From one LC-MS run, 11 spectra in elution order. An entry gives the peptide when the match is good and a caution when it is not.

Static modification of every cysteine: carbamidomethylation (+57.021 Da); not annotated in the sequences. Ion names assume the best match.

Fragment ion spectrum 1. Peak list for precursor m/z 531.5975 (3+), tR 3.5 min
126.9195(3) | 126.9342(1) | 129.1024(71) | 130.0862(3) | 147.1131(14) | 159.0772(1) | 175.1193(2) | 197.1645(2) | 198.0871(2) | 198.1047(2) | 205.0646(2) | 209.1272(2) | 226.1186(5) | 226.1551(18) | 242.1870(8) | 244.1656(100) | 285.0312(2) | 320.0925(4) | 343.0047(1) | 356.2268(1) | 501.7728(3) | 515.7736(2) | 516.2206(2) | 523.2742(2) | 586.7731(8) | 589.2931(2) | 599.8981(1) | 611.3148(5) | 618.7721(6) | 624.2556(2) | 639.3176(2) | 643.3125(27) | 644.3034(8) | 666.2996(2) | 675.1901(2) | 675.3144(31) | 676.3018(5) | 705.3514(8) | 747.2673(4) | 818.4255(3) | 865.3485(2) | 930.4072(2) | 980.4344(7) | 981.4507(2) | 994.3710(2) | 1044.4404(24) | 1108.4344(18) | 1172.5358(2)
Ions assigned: y2 = 244.1656 | y1-H2O = 129.1024 | b11^2+ = 675.3144 | y2-H2O = 226.1551 | y1 = 147.1131 | b2 = 242.1870 | y11-CH4SO^2+ = 644.3034 | y11^2+ = 676.3018 | internal M(ox)GD = 320.0925 | y1-NH3 = 130.0862 | b11-H2O^2+ = 666.2996 | b8^2+ = 515.7736 | b9^2+ = 589.2931 | b3 = 356.2268
Possible identities: {"LKNEM(ox)REIM(ox)GDPK": "fairly confident"}
Modifications: oxidation on M5 and oxidation on M9
Molecular formula: C65H113N19O23S2
Theoretical neutral mass: 1591.7698 Da
Cleavages seen: 6 of 12
Neutral mass: 1591.771 Da
Residues whose order the peaks leave open: L1-K2, E4-I8, G10-D11

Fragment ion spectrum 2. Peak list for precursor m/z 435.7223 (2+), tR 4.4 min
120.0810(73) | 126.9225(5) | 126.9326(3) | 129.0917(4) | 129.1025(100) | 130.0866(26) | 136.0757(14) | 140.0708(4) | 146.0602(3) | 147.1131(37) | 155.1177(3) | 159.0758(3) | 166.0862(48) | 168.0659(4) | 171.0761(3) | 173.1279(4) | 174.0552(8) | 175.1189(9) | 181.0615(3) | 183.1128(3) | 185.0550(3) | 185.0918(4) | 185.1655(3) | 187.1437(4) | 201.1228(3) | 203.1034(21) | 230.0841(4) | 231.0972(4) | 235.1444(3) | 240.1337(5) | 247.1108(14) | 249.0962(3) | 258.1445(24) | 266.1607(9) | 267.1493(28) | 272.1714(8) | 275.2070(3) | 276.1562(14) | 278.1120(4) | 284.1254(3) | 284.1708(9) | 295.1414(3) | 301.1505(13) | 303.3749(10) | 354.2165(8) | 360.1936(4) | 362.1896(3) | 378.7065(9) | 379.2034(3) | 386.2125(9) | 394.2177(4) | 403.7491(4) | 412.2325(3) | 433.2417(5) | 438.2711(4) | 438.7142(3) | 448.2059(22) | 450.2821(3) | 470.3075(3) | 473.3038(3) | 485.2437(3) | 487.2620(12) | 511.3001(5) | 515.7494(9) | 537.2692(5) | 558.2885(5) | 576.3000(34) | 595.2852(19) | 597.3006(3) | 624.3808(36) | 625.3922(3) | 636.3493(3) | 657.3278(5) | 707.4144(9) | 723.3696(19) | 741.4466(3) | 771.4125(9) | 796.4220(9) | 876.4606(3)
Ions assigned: y1-H2O = 129.1025 | imm(F) = 120.0810 | y1 = 147.1131 | y5 = 576.3000 | a2 = 267.1493 | y1-NH3 = 130.0866 | y2-H2O = 258.1445 | y4 = 448.2059 | y6 = 723.3696 | b5 = 595.2852 | y2 = 276.1562 | internal KGD = 301.1505 | y5-H2O = 558.2885 | b2 = 295.1414 | y6^2+ = 362.1896
Possible identities: {"FFKGDEK": "leaning"}
Neutral mass: 869.430 Da

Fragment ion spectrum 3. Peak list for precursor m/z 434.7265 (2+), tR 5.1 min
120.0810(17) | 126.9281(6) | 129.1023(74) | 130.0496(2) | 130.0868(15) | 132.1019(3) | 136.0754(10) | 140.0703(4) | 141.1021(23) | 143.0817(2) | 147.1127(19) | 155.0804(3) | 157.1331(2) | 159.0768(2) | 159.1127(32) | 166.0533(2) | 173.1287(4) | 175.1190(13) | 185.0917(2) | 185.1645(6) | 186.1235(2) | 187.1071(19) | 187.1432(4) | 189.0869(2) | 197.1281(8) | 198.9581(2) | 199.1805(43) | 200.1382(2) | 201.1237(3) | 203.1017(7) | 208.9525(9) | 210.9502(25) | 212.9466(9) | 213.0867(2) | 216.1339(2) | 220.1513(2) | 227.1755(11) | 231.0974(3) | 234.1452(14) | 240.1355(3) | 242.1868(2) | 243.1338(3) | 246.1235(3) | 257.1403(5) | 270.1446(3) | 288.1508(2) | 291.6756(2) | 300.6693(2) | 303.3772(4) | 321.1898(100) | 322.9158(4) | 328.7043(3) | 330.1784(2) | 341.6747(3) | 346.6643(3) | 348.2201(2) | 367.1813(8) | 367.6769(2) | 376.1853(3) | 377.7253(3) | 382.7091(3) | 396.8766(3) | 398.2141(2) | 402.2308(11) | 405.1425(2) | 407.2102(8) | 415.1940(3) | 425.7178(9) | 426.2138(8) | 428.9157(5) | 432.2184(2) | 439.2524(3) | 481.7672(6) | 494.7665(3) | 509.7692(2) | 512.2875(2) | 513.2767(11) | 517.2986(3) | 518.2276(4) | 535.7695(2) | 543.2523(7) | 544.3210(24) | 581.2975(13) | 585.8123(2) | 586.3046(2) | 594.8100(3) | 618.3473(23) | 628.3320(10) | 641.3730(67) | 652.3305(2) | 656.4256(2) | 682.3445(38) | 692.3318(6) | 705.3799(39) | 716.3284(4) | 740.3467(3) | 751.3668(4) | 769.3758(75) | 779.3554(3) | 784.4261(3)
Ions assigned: y7 = 769.3758 | y1-H2O = 129.1023 | y7-CH4SO = 705.3799 | y6 = 682.3445 | a2 = 159.1127 | y6-CH4SO = 618.3473 | b2 = 187.1071 | y1 = 147.1127 | y1-NH3 = 130.0868 | y2 = 234.1452 | y5 = 581.2975 | prec-H2O^2+ = 425.7178 | prec-NH3^2+ = 426.2138 | y7-H2O = 751.3668 | y7-H2O^2+ = 376.1853 | y6^2+ = 341.6747 | b3-H2O = 270.1446 | y5-CH4SO = 517.2986 | y2-H2O = 216.1339 | b3 = 288.1508
Possible identities: {"VSTM(ox)SISK": "leaning"}
Neutral mass: 867.438 Da

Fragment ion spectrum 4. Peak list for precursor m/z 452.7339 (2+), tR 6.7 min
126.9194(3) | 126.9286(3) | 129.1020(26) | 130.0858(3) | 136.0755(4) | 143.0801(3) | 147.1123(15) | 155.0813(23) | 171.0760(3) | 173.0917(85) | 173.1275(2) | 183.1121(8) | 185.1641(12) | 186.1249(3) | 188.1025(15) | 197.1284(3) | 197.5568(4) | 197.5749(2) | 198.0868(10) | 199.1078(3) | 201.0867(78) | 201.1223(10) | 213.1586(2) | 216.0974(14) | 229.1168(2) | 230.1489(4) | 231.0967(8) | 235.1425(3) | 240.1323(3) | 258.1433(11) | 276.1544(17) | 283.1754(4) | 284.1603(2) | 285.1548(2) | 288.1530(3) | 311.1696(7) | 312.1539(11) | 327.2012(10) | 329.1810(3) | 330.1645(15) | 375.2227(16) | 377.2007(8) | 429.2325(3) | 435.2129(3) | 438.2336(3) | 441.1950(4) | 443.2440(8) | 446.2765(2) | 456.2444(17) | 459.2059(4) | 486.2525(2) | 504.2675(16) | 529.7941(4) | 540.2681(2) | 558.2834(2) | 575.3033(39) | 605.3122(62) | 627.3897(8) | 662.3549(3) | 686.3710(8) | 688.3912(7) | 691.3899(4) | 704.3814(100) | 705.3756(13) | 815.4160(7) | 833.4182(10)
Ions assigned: y6 = 704.3814 | a2 = 173.0917 | b2 = 201.0867 | y5 = 605.3122 | y1-H2O = 129.1020 | y2 = 276.1544 | y4 = 504.2675 | y3 = 375.2227 | internal EVT = 330.1645 | y1 = 147.1123 | y2-H2O = 258.1433 | internal EVT-H2O = 312.1539 | y7 = 833.4182 | internal VT = 201.1223 | internal VT-H2O = 183.1121 | y6-H2O = 686.3710 | internal TE = 231.0967 | y7-H2O = 815.4160 | internal EVTE = 459.2059 | internal VTEV = 429.2325 | y1-NH3 = 130.0858 | y4-H2O = 486.2525 | internal VT-CO = 173.1275 | internal EV = 229.1168
Possible identities: {"AEVTEVEK": "confident"}
Modifications: none
Molecular formula: C38H65N9O16
Theoretical neutral mass: 903.4549 Da
Cleavages seen: 7 of 7
Neutral mass: 903.453 Da
Residues whose order the peaks leave open: none

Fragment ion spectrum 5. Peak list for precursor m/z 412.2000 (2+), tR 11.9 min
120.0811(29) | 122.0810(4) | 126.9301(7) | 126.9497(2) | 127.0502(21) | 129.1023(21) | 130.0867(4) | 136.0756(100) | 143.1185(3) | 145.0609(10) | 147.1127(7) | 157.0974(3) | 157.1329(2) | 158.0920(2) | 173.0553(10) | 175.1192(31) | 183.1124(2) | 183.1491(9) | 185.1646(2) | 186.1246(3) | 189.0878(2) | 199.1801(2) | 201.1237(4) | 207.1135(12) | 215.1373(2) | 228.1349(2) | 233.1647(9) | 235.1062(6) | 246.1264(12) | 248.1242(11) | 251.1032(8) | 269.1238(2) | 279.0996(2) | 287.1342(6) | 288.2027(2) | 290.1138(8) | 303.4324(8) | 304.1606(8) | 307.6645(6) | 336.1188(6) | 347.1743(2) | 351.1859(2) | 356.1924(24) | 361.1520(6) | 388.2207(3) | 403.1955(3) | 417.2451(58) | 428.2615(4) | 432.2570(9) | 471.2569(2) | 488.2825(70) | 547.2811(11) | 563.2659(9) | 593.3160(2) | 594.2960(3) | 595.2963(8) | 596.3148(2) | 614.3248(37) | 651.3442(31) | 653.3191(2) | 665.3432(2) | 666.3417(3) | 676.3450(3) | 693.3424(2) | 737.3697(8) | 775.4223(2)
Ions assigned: imm(Y) = 136.0756 | y4 = 488.2825 | y3 = 417.2451 | y5 = 651.3442 | y1 = 175.1192 | internal YA-CO = 207.1135 | a2 = 145.0609 | b2 = 173.0553 | internal DY-CO = 251.1032 | y2 = 304.1606 | b3 = 336.1188 | y2-NH3 = 287.1342 | internal YA = 235.1062 | prec-H2O^2+ = 403.1955 | internal DY = 279.0996 | y4-NH3 = 471.2569 | y1-NH3 = 158.0920
Possible identities: {"GDYALER": "fairly confident"}
Modifications: none
Molecular formula: C35H54N10O13
Theoretical neutral mass: 822.3872 Da
Cleavages seen: 5 of 6
Neutral mass: 822.385 Da
Residues whose order the peaks leave open: G1-D2

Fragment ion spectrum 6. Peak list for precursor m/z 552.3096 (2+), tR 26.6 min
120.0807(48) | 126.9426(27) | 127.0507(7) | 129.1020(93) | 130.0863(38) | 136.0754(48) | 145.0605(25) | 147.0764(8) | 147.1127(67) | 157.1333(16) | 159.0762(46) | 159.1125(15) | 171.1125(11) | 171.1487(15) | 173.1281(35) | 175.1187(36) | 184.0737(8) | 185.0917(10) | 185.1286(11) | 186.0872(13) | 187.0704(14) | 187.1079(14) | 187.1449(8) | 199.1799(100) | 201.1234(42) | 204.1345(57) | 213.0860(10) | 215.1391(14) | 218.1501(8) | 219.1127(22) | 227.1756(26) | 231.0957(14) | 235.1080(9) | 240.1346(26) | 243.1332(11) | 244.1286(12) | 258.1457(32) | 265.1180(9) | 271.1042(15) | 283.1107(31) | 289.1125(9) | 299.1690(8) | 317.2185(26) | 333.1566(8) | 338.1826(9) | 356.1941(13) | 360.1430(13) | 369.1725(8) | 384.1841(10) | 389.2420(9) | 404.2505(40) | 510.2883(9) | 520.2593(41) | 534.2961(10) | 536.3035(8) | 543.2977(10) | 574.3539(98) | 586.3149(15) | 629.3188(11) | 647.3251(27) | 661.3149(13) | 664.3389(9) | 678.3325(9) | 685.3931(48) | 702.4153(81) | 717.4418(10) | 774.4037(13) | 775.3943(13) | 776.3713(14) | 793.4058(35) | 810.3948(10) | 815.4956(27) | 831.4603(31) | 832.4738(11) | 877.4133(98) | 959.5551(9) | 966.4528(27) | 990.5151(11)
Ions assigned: y6 = 574.3539 | y1-H2O = 129.1020 | y7 = 702.4153 | y1 = 147.1127 | y2 = 204.1345 | y7-NH3 = 685.3931 | y4 = 404.2505 | y1-NH3 = 130.0863 | internal GSL = 258.1457 | y8 = 815.4956 | y3 = 317.2185 | internal GSL-H2O = 240.1346 | b2 = 145.0605 | b4-H2O = 271.1042 | y2-NH3 = 187.1079 | prec-H2O^2+ = 543.2977 | b5-H2O = 384.1841 | b4 = 289.1125 | y10 = 959.5551 | b3-H2O = 184.0737 | internal LQG = 299.1690 | b2-H2O = 127.0507
Possible identities: {"GSGSLQGLSIGK": "fairly confident"}
Modifications: none
Molecular formula: C46H82N14O17
Theoretical neutral mass: 1102.5982 Da
Cleavages seen: 8 of 11
Neutral mass: 1102.605 Da
Residues whose order the peaks leave open: G1-S2, G3-S4, G7-L8

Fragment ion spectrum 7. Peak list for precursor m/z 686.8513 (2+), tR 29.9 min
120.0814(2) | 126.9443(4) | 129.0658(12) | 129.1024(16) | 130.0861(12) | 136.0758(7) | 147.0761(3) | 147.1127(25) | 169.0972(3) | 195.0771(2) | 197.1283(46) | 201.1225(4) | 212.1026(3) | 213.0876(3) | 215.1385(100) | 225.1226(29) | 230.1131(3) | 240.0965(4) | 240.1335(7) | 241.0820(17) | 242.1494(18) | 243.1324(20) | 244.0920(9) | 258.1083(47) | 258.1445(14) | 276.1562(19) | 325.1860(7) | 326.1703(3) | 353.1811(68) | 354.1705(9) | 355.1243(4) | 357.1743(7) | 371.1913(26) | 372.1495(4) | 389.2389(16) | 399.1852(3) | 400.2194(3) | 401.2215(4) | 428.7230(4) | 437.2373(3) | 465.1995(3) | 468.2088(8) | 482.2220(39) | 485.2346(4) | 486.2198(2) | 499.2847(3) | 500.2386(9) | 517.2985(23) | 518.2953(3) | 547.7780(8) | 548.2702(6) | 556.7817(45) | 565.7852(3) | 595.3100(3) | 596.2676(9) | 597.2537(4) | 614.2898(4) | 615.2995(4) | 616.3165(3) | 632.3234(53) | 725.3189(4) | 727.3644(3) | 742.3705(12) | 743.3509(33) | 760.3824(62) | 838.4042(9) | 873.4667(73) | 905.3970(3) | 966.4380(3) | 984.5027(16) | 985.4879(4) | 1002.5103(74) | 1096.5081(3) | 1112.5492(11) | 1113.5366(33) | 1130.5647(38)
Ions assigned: a2 = 215.1385 | y8 = 1002.5103 | y7 = 873.4667 | b3-H2O = 353.1811 | y6 = 760.3824 | y5 = 632.3234 | internal QE = 258.1083 | y9-H2O^2+ = 556.7817 | b4-H2O = 482.2220 | y9 = 1130.5647 | y6-NH3 = 743.3509 | y9-NH3 = 1113.5366 | b2-H2O = 225.1226 | b3 = 371.1913 | y1 = 147.1127 | y4 = 517.2985 | b2 = 243.1324 | y2 = 276.1562 | internal IQ = 242.1494 | y3 = 389.2389 | y1-H2O = 129.1024 | y8-H2O = 984.5027 | y2-H2O = 258.1445 | y6-H2O = 742.3705 | y1-NH3 = 130.0861 | y9-H2O = 1112.5492 | internal QD = 244.0920 | b4 = 500.2386 | b3-NH3 = 354.1705 | internal LQD = 357.1743 | y8-NH3 = 985.4879 | y5-NH3 = 615.2995 | internal LQDQ = 485.2346 | internal QDQ = 372.1495 | y7-NH3^2+ = 428.7230 | internal QE-H2O = 240.0965 | internal QE-CO = 230.1131 | y4-H2O = 499.2847 | b5-H2O = 595.3100 | y7^2+ = 437.2373 | y9^2+ = 565.7852 | internal ELQD = 486.2198
Possible identities: {"EIQELQDQLEK": "confident"}
Modifications: none
Molecular formula: C58H97N15O23
Theoretical neutral mass: 1371.6882 Da
Cleavages seen: 9 of 10
Neutral mass: 1371.688 Da
Residues whose order the peaks leave open: E1-I2

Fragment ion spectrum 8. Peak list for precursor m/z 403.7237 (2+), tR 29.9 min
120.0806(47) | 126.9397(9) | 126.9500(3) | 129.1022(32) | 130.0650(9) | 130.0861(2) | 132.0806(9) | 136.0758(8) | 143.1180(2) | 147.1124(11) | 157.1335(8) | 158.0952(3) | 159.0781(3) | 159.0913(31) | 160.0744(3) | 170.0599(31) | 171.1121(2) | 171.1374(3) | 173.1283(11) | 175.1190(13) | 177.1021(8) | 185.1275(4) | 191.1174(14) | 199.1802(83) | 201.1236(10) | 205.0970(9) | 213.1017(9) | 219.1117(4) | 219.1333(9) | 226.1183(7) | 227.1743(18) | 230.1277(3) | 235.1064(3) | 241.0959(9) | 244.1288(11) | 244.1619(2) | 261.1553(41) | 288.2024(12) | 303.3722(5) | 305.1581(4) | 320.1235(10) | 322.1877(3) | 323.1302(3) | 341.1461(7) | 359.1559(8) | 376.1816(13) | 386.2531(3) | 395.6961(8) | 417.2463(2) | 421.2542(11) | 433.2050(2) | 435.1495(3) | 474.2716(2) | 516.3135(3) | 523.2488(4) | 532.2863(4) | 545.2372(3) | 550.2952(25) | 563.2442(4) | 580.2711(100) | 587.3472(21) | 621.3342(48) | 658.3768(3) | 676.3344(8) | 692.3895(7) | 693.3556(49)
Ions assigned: y5 = 580.2711 | a2 = 199.1802 | y6 = 693.3556 | imm(F) = 120.0806 | y2 = 261.1553 | y1-H2O = 129.1022 | b2 = 227.1743 | y3 = 376.1816 | y1 = 147.1124 | y2-NH3 = 244.1288 | internal GFD = 320.1235 | internal GF = 205.0970 | y6-NH3 = 676.3344 | internal GF-CO = 177.1021 | y3-NH3 = 359.1559 | y4 = 523.2488 | y5-NH3 = 563.2442 | y1-NH3 = 130.0861 | internal IGFD = 433.2050 | internal IG = 171.1121 | internal IG-CO = 143.1180
Possible identities: {"IIGFDNK": "confident"}
Modifications: none
Molecular formula: C37H59N9O11
Theoretical neutral mass: 805.4334 Da
Cleavages seen: 6 of 6
Neutral mass: 805.433 Da
Residues whose order the peaks leave open: none

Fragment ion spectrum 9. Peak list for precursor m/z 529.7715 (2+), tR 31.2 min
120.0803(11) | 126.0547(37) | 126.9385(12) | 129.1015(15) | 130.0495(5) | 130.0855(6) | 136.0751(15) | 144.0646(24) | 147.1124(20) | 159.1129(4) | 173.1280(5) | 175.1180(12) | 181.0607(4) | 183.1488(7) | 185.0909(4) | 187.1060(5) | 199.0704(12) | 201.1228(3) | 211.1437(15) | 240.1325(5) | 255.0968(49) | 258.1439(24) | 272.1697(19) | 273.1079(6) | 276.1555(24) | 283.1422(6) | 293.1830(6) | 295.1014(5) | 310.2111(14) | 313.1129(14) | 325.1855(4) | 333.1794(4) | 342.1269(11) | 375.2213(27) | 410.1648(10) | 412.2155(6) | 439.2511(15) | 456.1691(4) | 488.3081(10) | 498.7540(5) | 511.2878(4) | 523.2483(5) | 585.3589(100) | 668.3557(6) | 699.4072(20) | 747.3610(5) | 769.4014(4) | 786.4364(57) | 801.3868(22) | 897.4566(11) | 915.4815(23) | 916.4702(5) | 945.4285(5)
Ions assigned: y5 = 585.3589 | y7 = 786.4364 | b2-H2O = 255.0968 | y3 = 375.2213 | y2-H2O = 258.1439 | b1 = 144.0646 | y2 = 276.1555 | y8 = 915.4815 | y6 = 699.4072 | y1 = 147.1124 | internal PL = 211.1437 | y1-H2O = 129.1015 | internal PLV = 310.2111 | y8-H2O = 897.4566 | b3-H2O = 342.1269 | y4 = 488.3081 | internal PL-CO = 183.1488 | y1-NH3 = 130.0855 | y5^2+ = 293.1830 | b2 = 273.1079 | internal SNPL = 412.2155 | b4-H2O = 456.1691 | y7-NH3 = 769.4014 | internal NPL = 325.1855
Possible identities: {"(ac)-TESNPLVEK": "confident"}
Modifications: acetylation on the N-terminus
Molecular formula: C45H75N11O18
Theoretical neutral mass: 1057.5292 Da
Cleavages seen: 8 of 8
Neutral mass: 1057.528 Da
Residues whose order the peaks leave open: none

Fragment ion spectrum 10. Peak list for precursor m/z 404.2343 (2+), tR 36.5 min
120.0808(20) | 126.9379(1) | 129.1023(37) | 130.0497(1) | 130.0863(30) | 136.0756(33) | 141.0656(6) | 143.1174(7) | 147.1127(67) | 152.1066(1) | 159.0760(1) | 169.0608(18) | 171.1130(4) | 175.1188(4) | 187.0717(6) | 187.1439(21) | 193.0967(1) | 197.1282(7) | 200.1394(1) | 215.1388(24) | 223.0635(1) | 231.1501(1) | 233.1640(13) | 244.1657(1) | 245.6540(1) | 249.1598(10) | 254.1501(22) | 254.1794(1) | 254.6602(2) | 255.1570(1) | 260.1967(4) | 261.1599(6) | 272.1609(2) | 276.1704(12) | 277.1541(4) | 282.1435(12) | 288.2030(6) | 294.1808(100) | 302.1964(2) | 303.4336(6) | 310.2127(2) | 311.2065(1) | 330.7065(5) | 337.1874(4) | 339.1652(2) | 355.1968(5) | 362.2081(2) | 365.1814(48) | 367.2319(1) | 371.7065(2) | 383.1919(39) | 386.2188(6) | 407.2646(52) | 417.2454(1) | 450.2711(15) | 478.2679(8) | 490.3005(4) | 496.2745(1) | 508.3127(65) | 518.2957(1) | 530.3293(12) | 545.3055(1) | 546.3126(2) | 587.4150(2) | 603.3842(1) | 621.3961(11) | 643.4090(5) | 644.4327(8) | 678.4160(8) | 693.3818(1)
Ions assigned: y2 = 294.1808 | y1 = 147.1127 | y4 = 508.3127 | y3 = 407.2646 | b4-H2O = 383.1919 | y1-H2O = 129.1023 | y1-NH3 = 130.0863 | internal IT = 215.1388 | internal IT-CO = 187.1439 | imm(F) = 120.0808 | b2-H2O = 169.0608 | internal LF-CO = 233.1640 | b3-H2O = 282.1435 | y2-H2O = 276.1704 | y5 = 621.3961 | y6 = 678.4160 | internal IT-H2O = 197.1282 | internal GI-CO = 143.1174 | b2 = 187.0717 | internal LF = 261.1599 | y6-H2O^2+ = 330.7065 | y4-H2O = 490.3005 | y2-NH3 = 277.1541 | internal GI = 171.1130 | a3 = 272.1609 | y4^2+ = 254.6602 | y5-H2O^2+ = 302.1964 | internal TLF = 362.2081 | a2 = 159.0760 | y4-H2O^2+ = 245.6540 | y5-H2O = 603.3842 | b5-H2O = 496.2745
Possible identities: {"EGITLFK": "confident"}
Modifications: none
Molecular formula: C38H62N8O11
Theoretical neutral mass: 806.4538 Da
Cleavages seen: 6 of 6
Neutral mass: 806.454 Da
Residues whose order the peaks leave open: none

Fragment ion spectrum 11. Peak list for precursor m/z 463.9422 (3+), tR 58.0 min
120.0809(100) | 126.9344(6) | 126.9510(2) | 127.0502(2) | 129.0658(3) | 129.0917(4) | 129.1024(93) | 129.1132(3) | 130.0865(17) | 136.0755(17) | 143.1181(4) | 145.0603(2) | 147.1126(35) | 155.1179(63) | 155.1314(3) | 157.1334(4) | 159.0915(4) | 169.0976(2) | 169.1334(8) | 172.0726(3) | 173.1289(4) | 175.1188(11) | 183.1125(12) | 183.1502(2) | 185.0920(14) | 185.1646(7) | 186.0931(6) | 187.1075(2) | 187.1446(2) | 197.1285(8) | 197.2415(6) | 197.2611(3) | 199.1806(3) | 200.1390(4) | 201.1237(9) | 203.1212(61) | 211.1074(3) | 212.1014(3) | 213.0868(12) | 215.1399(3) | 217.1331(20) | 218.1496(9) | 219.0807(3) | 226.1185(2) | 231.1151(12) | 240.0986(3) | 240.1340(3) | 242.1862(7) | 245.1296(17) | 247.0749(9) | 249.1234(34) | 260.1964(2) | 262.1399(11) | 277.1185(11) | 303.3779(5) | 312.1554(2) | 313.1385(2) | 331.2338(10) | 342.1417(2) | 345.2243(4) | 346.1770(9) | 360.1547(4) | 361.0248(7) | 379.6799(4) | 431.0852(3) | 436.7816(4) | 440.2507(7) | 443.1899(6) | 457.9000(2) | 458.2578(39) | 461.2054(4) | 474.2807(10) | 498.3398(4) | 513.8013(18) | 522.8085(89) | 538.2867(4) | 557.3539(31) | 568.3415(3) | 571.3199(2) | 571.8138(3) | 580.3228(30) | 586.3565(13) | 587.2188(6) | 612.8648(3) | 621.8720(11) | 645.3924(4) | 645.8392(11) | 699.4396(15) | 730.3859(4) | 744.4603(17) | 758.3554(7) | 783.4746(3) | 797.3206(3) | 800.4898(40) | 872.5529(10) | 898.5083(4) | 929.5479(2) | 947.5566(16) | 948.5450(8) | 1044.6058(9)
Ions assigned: imm(F) = 120.0809 | y1-H2O = 129.1024 | y1 = 147.1126 | a2 = 249.1234 | y11^2+ = 557.3539 | y7 = 744.4603 | y1-NH3 = 130.0865 | b2 = 277.1185 | y12^2+ = 621.8720 | y8 = 872.5529 | y3 = 331.2338 | y2-NH3 = 201.1237 | y2 = 218.1496 | y2-H2O = 200.1390 | y6 = 645.3924 | y8^2+ = 436.7816 | y12-H2O^2+ = 612.8648
Possible identities: {"FEGALKVNSILAK": "confident"}
Modifications: none
Molecular formula: C64H108N16O18
Theoretical neutral mass: 1388.8028 Da
Cleavages seen: 8 of 12
Neutral mass: 1388.805 Da
Residues whose order the peaks leave open: G3-L5, N8-I10
Further peaks fit a co-eluting peptide: VMDPFTLKPVDK (3+), giving b2 = 231.1151 | y2 = 262.1399 | y4 = 458.2578 | y5 = 586.3565 | y6 = 699.4396 | y7 = 800.4898 | y8 = 947.5566 | y9 = 1044.6058

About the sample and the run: Enzyme: trypsin. MS/MS fragmentation: HCD.